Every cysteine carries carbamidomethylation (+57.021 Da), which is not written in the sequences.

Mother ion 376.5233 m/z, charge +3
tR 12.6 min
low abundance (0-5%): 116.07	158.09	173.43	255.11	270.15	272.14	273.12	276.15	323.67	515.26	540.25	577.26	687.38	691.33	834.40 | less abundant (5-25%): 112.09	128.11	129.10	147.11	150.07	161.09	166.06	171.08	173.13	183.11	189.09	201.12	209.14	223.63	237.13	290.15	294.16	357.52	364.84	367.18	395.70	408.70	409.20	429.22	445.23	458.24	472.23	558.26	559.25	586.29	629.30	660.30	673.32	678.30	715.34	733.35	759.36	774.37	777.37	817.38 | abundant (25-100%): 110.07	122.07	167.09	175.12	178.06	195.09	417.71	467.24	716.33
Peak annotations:
| m/z | ion |
|---|---|
| 175.12 | y1 |
| 290.15 | y2 |
| 223.63 | y3^2 |
| 323.67 | y5^2 |
| 367.18 | y6^2 |
| 834.40 | y7 |
| 417.71 | y7^2 |
| 467.24 | y8^2 |
| 357.52 | y9^3 |
| 195.09 | b2 |
| 294.16 | b3 |
| 158.09 | y1-NH3 |
| 272.14 | y2-H2O |
| 273.12 | y2-NH3 |
| 429.22 | y3-NH3 |
| 558.26 | y4-NH3 |
| 629.30 | y5-NH3 |
| 716.33 | y6-NH3 |
| 817.38 | y7-NH3 |
| 408.70 | y7-H2O^2 |
| 409.20 | y7-NH3^2 |
| 458.24 | y8-H2O^2 |
| 276.15 | b3-H2O |
| 167.09 | a2 |
| 161.09 | internal TS-CO |
| 171.08 | internal TS-H2O |
| 173.13 | internal VT-CO |
| 183.11 | internal VT-H2O |
| 189.09 | internal TS |
| 201.12 | internal VT |
| 209.14 | internal HV-CO |
| 237.13 | internal HV |
| 110.07 | imm H |
| 112.09 | imm R-NH3 |
Candidates, best first:
1. GHVTSAERDR	0.99
Bond coverage: 8 of 9 | Protein match: Metallo-beta-lactamase domain protein (fprA, D5RFV7) | Protein positions: 377-386 | Protein's organism: Fusobacterium nucleatum | Observed mass: 1126.548 Da

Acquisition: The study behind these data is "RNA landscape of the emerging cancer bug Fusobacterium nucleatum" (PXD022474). The sample originates from Fusobacterium nucleatum subsp. nucleatum ATCC 23726. Conditions of this sample: strain: ATCC 23726. Enzyme: trypsin. MS instrument: Orbitrap Fusion | fragmentation: HCD.